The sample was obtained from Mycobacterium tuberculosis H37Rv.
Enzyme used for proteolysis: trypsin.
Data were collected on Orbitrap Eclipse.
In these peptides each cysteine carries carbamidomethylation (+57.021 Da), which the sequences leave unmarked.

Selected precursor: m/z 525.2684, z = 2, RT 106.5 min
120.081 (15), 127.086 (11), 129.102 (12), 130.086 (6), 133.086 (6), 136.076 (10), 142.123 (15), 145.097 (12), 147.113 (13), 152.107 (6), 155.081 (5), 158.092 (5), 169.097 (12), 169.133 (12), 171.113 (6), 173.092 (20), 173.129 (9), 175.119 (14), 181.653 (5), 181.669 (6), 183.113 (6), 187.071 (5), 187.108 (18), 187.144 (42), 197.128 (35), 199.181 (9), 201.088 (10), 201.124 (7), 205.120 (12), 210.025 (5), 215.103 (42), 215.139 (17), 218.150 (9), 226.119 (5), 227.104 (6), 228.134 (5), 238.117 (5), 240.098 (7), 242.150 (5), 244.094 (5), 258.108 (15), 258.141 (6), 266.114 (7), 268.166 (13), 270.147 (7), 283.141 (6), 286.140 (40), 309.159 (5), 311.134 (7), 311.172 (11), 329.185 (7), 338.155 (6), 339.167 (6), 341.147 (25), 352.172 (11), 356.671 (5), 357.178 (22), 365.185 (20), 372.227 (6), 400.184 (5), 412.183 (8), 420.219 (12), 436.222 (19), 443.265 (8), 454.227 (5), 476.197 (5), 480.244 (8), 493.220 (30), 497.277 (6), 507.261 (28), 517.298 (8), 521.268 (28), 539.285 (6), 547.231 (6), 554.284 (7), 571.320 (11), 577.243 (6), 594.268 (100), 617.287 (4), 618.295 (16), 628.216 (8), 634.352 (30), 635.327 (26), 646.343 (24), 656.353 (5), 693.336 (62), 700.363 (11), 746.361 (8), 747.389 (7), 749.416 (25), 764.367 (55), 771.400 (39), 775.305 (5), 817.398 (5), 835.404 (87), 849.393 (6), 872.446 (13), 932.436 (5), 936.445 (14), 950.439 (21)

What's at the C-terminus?
Lysine (K)

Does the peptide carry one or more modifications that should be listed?
Yes. To report: oxidation on M8.

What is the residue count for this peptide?
Length: 10 residues.

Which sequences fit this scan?
- LTAEQAAM(+15.99)AK | 99%

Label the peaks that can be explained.
129.102 [y1-H2O]; 130.086 [y1-NH3]; 147.113 [y1]; 187.144 [a2]; 197.128 [b2-H2O]; 201.124 [y2-NH3]; 215.139 [b2]; 218.150 [y2]; 268.166 [b3-H2O]; 365.185 [y3]; 372.227 [y4-CH4SO]; 400.184 [internal AEQA]; 436.222 [y4]; 507.261 [y5]; 571.320 [y6-CH4SO]; 618.295 [y6-NH3]; 700.363 [y7-CH4SO]; 764.367 [y7]; 771.400 [y8-CH4SO]; 817.398 [y8-H2O]; 835.404 [y8]; 872.446 [y9-CH4SO]; 936.445 [y9]
Another precursor seems to contribute: VDAAVTGCTR, 2+, precursor 525.26. Ions: 175.119 [y1]; 215.103 [b2]; 286.140 [b3]; 357.178 [b4]; 493.220 [y4]; 594.268 [y5]; 693.336 [y6]; 950.439 [y9]